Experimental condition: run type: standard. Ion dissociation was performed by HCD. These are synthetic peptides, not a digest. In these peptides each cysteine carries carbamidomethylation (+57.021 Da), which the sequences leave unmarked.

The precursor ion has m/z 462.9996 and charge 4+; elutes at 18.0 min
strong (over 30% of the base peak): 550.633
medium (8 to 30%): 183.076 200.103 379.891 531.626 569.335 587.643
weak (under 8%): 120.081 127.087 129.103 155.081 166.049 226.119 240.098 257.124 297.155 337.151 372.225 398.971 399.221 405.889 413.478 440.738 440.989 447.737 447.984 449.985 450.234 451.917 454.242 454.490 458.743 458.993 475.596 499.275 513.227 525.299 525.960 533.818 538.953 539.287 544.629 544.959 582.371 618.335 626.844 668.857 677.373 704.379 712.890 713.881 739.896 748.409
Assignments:
- 127.087: GP-28 internal
- 155.081: GP internal
- 183.076: b2-17
- 200.103: b2
- 226.119: GPA internal
- 240.098: b3-17
- 257.124: b3
- 297.155: GPAA internal
- 337.151: b4-17
- 379.891: y11^3+
- 398.971: y16^4+
- 399.221: y16^4+ isotope
- 451.917: y13^3+
- 458.743: prec-17^4+
- 458.993: prec-17^4+ isotope
- 475.596: y14^3+
- 499.275: y15^3+
- 525.299: y10-17^2+
- 531.626: y16^3+
- 533.818: y10^2+
- 550.633: y17^3+
- 569.335: y11^2+
- 618.335: y12-17^2+
- 626.844: y12^2+
- 668.857: y13-17^2+
- 677.373: y13^2+
- 704.379: y14-17^2+
- 712.890: y14^2+
- 739.896: y15-17^2+
- 748.409: y15^2+
Shortlist:
1) AQGPAATDAPSRPGRLAGR	strong, 90%
Chemical formula: C76H129N29O25; Bond coverage: 8 of 18